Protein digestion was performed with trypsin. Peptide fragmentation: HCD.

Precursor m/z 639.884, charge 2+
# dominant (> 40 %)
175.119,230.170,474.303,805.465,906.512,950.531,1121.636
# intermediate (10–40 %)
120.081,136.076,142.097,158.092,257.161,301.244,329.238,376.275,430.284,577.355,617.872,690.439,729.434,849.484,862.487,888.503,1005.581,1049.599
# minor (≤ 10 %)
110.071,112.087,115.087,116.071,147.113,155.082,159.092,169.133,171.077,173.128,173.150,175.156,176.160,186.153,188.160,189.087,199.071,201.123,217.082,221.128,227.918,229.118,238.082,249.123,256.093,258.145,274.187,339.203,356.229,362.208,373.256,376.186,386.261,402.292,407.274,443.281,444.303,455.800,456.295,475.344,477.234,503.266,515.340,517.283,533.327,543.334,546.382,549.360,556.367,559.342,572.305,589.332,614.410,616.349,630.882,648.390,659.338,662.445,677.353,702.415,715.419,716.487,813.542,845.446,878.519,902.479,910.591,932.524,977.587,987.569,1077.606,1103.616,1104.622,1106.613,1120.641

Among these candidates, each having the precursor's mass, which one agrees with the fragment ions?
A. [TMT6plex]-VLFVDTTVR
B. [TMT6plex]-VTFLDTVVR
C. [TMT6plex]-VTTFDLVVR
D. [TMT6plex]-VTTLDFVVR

Answer B: [TMT6plex]-VTFLDTVVR.

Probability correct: 0.99
Marked peaks:
m/z 112.087: immonium R-NH3
m/z 120.081: immonium F
m/z 158.092: y1-NH3
m/z 173.128: TV-CO internal
m/z 175.119: y1
m/z 189.087: DT-CO internal
m/z 199.071: DT-H2O internal
m/z 201.123: TV internal
m/z 217.082: DT internal
m/z 221.128: TF-CO internal
m/z 229.118: LD internal
m/z 230.170: whole tag
m/z 249.123: TF internal
m/z 257.161: y2-NH3
m/z 274.187: y2
m/z 301.244: a1
m/z 329.238: b1
m/z 356.229: y3-NH3
m/z 362.208: TFL internal
m/z 373.256: y3
m/z 376.186: FLD internal
m/z 402.292: a2
m/z 430.284: b2
m/z 456.295: y4-H2O
m/z 474.303: y4
m/z 477.234: TFLD internal
m/z 549.360: a3
m/z 559.342: b3-H2O
m/z 572.305: y5-NH3
m/z 577.355: b3
m/z 589.332: y5
m/z 630.882: parent-H2O 2+
m/z 662.445: a4
m/z 690.439: b4
m/z 702.415: y6
m/z 805.465: b5
m/z 849.484: y7
m/z 878.519: a6
m/z 888.503: b6-H2O
m/z 906.512: b6
m/z 932.524: y8-H2O
m/z 950.531: y8
m/z 977.587: a7
m/z 987.569: b7-H2O
m/z 1005.581: b7